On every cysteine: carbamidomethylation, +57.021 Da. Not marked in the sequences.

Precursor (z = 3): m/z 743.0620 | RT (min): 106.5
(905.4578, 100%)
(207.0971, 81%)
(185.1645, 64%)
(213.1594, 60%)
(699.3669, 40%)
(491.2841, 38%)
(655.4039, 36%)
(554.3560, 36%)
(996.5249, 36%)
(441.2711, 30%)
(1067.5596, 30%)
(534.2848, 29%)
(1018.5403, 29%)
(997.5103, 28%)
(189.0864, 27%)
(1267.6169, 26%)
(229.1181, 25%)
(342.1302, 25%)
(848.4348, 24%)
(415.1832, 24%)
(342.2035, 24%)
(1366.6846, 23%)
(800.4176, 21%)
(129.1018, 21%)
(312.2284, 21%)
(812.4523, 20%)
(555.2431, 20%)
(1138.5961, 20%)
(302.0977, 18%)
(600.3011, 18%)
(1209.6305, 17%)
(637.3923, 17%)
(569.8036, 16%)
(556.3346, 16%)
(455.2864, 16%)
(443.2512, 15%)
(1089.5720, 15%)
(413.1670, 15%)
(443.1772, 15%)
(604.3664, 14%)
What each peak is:
207.0971 y2
491.2841 y5
604.3664 y6
848.4348 y8
905.4578 y9
1018.5403 y10
1089.5720 y11
213.1594 b2
312.2284 b3
441.2711 b4
554.3560 b5
655.4039 b6
996.5249 b9
1067.5596 b10
1138.5961 b11
1209.6305 b12
189.0864 y2-H2O
637.3923 b6-H2O
185.1645 a2
229.1181 VE internal
302.0977 GDE internal
342.1302 PDE internal
342.2035 VEL internal
413.1670 PDEA internal
415.1832 LGDE internal
443.1772 TPDE internal
443.2512 VELT internal
555.2431 PDEAAA internal
Candidates:
* LVVELTPDEAAALGDELKGVTS (0.99)
Modified residues: none
Mass error: +0.5 ppm
Share of listed intensity explained: 76%
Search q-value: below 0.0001
From protein: Conserved protein (Rv1211, O05312)
Residues: 54-75
Organism: Mycobacterium tuberculosis
Measured neutral mass: 2226.164 Da
Order taken from the database: L1-V2, P7-E9, D15-E16, K18-V20, T21-S22

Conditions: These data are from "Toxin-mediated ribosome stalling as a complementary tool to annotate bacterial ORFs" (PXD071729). Organism of origin: Mycobacterium tuberculosis H37Rv. Enzyme used for proteolysis: trypsin. The instrument used was Orbitrap Eclipse.